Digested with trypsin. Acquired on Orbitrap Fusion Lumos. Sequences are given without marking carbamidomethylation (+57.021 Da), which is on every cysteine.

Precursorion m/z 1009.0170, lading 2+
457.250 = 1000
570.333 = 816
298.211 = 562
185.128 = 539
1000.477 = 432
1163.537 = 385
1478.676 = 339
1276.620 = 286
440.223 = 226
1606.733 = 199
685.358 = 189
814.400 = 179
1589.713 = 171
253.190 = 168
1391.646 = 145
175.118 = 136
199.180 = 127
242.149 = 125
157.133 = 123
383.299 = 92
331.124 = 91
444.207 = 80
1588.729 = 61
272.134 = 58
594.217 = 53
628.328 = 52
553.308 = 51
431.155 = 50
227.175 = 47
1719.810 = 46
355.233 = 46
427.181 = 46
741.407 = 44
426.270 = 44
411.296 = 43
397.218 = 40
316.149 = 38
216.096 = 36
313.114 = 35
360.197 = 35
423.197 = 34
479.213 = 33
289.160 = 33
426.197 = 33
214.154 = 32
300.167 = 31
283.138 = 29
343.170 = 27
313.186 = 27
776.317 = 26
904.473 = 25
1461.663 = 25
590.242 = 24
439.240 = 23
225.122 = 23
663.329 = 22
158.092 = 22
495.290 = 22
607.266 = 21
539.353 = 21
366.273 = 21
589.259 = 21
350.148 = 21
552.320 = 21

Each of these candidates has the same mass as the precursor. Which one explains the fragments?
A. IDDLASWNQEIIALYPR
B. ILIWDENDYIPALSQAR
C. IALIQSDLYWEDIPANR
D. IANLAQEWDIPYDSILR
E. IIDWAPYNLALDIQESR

IALIQSDLYWEDIPANR, listed as C. The b and y ions that match come to 1 for A, 2 for B, 19 for C, 2 for D and 2 for E.

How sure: near certain
Marked peaks: 157.133 a2, 158.092 y1-NH3, 175.118 y1, 185.128 b2, 199.180 int. LI-CO, 214.154 int. IQ-CO, 216.096 int. QS, 227.175 int. LI, 242.149 int. IQ, 272.134 y2-NH3, 283.138 int. PAN, 289.160 y2, 298.211 b3, 313.114 int. QSD-H2O, 316.149 int. SDL, 331.124 int. QSD, 343.170 y3-NH3, 350.148 int. YW, 355.233 int. LIQ, 360.197 y3, 383.299 a4, 411.296 b4, 426.270 int. ALIQ, 431.155 int. WED, 439.240 y4-H2O, 440.223 y4-NH3, 444.207 int. IQSD, 457.250 y4, 479.213 int. SDLY, 539.353 b5, 553.308 y5-NH3, 570.333 y5, 594.217 int. YWED, 685.358 y6, 741.407 b7, 814.400 y7, 1000.477 y8, 1163.537 y9, 1276.620 y10, 1391.646 y11, 1461.663 y12-NH3, 1478.676 y12, 1588.729 y13-H2O, 1589.713 y13-NH3, 1606.733 y13, 1719.810 y14